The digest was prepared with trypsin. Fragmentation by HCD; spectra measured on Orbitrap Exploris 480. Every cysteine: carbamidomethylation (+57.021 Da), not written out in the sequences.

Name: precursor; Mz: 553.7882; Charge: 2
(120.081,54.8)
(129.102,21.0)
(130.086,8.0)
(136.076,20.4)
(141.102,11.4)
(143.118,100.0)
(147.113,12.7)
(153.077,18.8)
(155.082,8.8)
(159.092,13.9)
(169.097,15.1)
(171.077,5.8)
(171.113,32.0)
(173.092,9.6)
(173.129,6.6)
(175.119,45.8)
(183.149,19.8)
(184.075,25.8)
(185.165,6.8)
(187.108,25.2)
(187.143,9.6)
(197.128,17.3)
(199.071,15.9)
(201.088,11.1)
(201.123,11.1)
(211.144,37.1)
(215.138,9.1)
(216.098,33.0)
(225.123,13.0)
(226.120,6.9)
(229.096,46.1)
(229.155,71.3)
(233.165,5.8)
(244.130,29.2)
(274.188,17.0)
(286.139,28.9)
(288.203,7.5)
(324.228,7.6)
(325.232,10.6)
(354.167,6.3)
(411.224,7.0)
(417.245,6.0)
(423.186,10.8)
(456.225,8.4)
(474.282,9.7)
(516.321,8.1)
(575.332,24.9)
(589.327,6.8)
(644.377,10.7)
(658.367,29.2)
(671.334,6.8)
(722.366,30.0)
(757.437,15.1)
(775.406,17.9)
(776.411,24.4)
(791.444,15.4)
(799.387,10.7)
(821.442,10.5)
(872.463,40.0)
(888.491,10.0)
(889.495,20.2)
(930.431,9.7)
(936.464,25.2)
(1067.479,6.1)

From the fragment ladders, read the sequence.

With a charge of 2+, the precursor at m/z 553.7882 amounts to 1105.562 Da as a neutral molecule.

y ladder as read from the C-terminus, with water plus a proton (19.018) as the base:
y1 175.119: +156.101 = R
y2 288.203: +113.084 = L/I
y3 474.282: +186.079 = W
y4 575.332: +101.050 = T
y5 722.366: +147.034 = M(+15.99)
y6 821.442: +99.076 = V
y7 936.464: +115.022 = D
The gap from the last y ion to the whole peptide (MH+) is 170.11, which corresponds to a gap that fits A + V, or G + L/I (order open)

b ladder (N-terminus first), start = proton (1.007):
b2 171.113: +170.106 = a gap that fits A + V, or G + L/I (order open)
b3 286.139: +115.026 = D

Reading, N- to C-terminus: [gap 170.106]DVM[Oxidation]TWLR (unresolved stretches are given as masses). L is written for L/I.

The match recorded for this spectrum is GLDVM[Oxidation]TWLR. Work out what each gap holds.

GL accounts for the 170.106 gap (calc. 170.106).
Peptide mass: 1105.559 Da (calculated).

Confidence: 0.99
Annotation:
a2 143.118
W immonium 159.092
b2 171.113
y1 175.119
b3 286.139
y2 288.203
y6++ 411.224
y3 474.282
y4 575.332
y5-CH4SO 658.367
y5 722.366
y6-CH4SO 757.437
y6 821.442
y7-CH4SO 872.463
y7 936.464